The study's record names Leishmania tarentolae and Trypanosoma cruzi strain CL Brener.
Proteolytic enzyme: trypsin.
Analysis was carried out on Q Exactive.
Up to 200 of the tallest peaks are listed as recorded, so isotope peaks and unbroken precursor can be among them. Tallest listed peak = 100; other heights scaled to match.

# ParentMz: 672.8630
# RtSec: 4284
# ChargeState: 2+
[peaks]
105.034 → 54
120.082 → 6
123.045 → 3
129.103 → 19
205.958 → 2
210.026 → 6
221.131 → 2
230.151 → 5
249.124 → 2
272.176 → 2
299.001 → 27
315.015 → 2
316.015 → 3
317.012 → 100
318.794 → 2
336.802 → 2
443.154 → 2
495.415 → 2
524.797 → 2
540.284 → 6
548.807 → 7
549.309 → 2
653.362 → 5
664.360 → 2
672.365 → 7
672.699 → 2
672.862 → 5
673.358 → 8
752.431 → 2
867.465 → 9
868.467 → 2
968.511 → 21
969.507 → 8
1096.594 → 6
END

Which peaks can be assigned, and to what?
y4: 540.28
y5: 653.36
y6: 752.43
y7: 867.47
y8: 968.51
y9: 1096.59
y9^2: 548.81
b2: 249.12
a2: 221.13
precursor-17^2: 664.36
precursor^2: 672.86
immonium F: 120.08
y9^2 M+1: 549.31
y7 M+1: 868.47
y8 M+1: 969.51

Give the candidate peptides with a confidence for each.
1. FTKTDVLTTYR [0.99]

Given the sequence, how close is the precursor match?
+2.2 ppm, based on a calculated m/z of 672.8615.

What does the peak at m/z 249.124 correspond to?
The ion observed at m/z 249.124 is b2. It represents the first 2 residues (FT), charge 1+.

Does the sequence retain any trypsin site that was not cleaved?
The sequence shows 1: after K3.

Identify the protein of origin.
Translation initiation factor, putative (Tc00.1047053511303.60, Q4DSL1, Trypanosoma cruzi), residues 83 to 93 (not unique: other genes encoding it, 1).